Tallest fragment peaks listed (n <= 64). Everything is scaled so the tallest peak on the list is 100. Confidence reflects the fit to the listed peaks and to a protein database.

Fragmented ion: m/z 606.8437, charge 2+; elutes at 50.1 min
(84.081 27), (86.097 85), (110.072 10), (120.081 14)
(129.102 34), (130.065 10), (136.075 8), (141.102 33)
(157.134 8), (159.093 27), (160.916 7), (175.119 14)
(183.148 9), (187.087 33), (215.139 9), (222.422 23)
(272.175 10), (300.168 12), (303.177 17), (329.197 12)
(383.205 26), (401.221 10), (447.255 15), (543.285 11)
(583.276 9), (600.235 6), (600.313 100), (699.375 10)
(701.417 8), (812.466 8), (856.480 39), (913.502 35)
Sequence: LWTLVPAE[Carbamidomethyl]AR
Certainty: weak, 55%
Next best: other - weak, 45%
Identified fragments:
* 86.097 = imm L/I
* 159.093 = imm W
* 175.119 = y1
* 215.139 = int TL
* 272.175 = a2
* 300.168 = b2
* 383.205 = b3-H2O
* 401.221 = b3
* 583.276 = y5-NH3
* 600.313 = y5
* 699.375 = y6
* 812.466 = y7
* 913.502 = y8

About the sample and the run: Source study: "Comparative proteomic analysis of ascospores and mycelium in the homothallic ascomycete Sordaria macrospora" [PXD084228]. This sample is of Sordaria macrospora origin. Experimental condition: genotype: wild type; medium: SWG medium. Proteolytic enzyme: trypsin. Run on Q Exactive HF, fragmented with HCD.